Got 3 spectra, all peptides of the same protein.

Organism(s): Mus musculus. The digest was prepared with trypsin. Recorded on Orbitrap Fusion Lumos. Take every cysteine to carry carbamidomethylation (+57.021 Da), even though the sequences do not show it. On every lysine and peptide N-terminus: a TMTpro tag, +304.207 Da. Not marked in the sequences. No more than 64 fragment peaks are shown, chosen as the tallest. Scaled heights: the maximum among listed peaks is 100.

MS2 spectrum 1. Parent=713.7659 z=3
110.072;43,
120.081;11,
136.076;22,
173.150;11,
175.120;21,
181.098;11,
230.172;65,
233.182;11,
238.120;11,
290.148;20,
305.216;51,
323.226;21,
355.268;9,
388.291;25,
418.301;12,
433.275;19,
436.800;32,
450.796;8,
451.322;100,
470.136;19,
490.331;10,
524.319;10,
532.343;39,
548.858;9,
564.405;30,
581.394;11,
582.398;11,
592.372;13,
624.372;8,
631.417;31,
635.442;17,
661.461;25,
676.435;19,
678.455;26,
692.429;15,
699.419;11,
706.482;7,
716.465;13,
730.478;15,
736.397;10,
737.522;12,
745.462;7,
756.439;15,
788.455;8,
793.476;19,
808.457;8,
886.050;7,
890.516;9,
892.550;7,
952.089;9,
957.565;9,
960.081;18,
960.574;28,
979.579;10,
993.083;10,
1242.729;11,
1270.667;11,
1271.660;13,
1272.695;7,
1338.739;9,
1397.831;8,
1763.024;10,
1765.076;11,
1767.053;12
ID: KYM[+15.9949]LSVDNLK
Conf.: very high, 99%
Annotated peaks:
| m/z | ion |
|---|---|
| 451.322 | y(1)+ |
| 564.405 | y(2)+ |
| 678.455 | y(3)+ |
| 793.476 | y(4)+ |
| 892.550 | y(5)+ |
| 979.579 | y(6)+ |
| 737.522 | b(1)+ |
| 450.796 | b(2)++ |
| 524.319 | b(3)++ |
| 624.372 | b(5)++ |
| 1397.831 | b(7)-CH4SO+ |
| 692.429 | precursor-CH4SO+++ |
| 136.076 | immonium Y |
| 305.216 | whole tag |

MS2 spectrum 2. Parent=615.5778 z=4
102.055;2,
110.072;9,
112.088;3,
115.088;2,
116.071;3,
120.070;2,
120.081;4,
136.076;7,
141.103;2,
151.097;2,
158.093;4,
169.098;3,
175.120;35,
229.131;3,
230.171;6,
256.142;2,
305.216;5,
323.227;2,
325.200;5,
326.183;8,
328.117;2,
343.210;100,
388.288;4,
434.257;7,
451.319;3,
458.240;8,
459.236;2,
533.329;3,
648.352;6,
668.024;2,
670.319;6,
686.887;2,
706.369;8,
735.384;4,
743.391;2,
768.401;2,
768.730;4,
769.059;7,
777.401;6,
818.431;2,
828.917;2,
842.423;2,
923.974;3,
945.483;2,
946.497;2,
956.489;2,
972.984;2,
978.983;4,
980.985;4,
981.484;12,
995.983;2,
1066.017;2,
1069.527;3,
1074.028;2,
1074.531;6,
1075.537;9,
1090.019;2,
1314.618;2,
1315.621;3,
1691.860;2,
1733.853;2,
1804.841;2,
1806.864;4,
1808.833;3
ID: EVDEYKNFRPDDPAR
Conf.: very high, 99%
Annotated peaks:
| m/z | ion |
|---|---|
| 175.120 | y(1)+ |
| 343.210 | y(3)+ |
| 458.240 | y(4)+ |
| 670.319 | y(6)+ |
| 434.257 | b(1)+ |
| 533.329 | b(2)+ |
| 648.352 | b(3)+ |
| 777.401 | b(4)+ |
| 686.887 | b(6)++ |
| 668.024 | b(11)+++ |
| 706.369 | b(12)+++ |
| 158.093 | y(1)-NH3+ |
| 229.131 | y(2)-NH3+ |
| 325.200 | y(3)-H2O+ |
| 326.183 | y(3)-NH3+ |
| 1069.527 | y(9)-H2O+ |
| 735.384 | b(7)-NH3++ |
| 141.103 | int. PA-CO |
| 169.098 | int. PA |
| 328.117 | int. PDD |
| 102.055 | immonium E |
| 112.088 | immonium R-NH3 |
| 120.081 | immonium F |
| 136.076 | immonium Y |
| 305.216 | whole tag |

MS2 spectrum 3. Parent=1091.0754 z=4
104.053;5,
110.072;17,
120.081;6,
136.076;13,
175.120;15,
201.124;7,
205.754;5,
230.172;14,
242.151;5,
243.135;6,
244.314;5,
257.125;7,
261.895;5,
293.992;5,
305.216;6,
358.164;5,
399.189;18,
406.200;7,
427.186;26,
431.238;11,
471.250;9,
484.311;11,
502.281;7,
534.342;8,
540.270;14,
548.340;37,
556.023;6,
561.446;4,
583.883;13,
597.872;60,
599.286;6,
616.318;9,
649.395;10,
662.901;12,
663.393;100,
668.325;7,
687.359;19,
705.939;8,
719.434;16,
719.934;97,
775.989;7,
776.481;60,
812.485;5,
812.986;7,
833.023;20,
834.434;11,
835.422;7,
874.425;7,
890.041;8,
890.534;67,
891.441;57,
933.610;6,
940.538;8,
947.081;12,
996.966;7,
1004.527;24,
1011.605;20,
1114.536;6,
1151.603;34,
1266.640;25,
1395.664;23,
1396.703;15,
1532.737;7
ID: TKEQVMLLIDIELAYMNTNHEDFIGFANAQQR
Conf.: very high, 99%
Annotated peaks:
| m/z | ion |
|---|---|
| 175.120 | y(1)+ |
| 431.238 | y(3)+ |
| 502.281 | y(4)+ |
| 616.318 | y(5)+ |
| 687.359 | y(6)+ |
| 834.434 | y(7)+ |
| 891.441 | y(8)+ |
| 1004.527 | y(9)+ |
| 1151.603 | y(10)+ |
| 1266.640 | y(11)+ |
| 1395.664 | y(12)+ |
| 1532.737 | y(13)+ |
| 874.425 | y(15)++ |
| 996.966 | y(17)++ |
| 484.311 | b(3)++ |
| 548.340 | b(4)++ |
| 597.872 | b(5)++ |
| 663.393 | b(6)++ |
| 719.934 | b(7)++ |
| 776.481 | b(8)++ |
| 833.023 | b(9)++ |
| 890.534 | b(10)++ |
| 947.081 | b(11)++ |
| 1011.605 | b(12)++ |
| 599.286 | y(5)-NH3+ |
| 243.135 | int. IE |
| 257.125 | int. QQ |
| 358.164 | int. DIE |
| 471.250 | int. IDIE |
| 104.053 | immonium M |
| 110.072 | immonium H |
| 120.081 | immonium F |
| 136.076 | immonium Y |
| 305.216 | whole tag |

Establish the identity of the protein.
Dynamin-1 (Dnm1, P39053).

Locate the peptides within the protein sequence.
EVDEYKNFRPDDPAR (310-324), TKEQVMLLIDIELAYMNTNHEDFIGFANAQQR (471-502), KYMLSVDNLK (562-571).

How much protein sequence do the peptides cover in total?
Out of 867 residues, 57; that is 7%.